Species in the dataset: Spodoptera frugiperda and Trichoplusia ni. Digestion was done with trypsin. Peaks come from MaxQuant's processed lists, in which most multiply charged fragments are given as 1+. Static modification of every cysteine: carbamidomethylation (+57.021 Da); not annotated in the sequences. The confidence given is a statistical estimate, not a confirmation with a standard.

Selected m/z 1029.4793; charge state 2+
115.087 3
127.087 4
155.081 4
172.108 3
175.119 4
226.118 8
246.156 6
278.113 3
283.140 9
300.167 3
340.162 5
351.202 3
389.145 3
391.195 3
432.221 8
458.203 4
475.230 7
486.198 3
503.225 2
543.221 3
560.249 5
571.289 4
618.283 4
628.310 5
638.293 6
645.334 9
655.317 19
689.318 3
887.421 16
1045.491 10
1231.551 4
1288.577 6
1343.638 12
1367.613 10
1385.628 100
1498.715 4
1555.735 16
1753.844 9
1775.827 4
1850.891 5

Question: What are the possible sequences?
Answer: GPQGYGLPGGEGTPTAGEGEAR
Certainty: 0.99
Other possibilities: none

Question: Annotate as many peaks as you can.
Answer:
1385.628  y15
655.317  b7-H2O
887.421  y9
1555.735  y17
1045.491  y11
1367.613  y15-H2O
283.140  b3
226.118  internal-PQ
432.221  y4
475.230  a5
246.156  y2
1288.577  y14
560.249  b6
340.162  b4
618.283  y6
127.087  a2
1775.827  y19
155.081  b2
1231.551  y13
1498.715  y16
175.119  y1
486.198  b5-NH3
278.113  internal-GYG
543.221  b6-NH3
391.195  internal-GYGL
689.318  y7
503.225  b5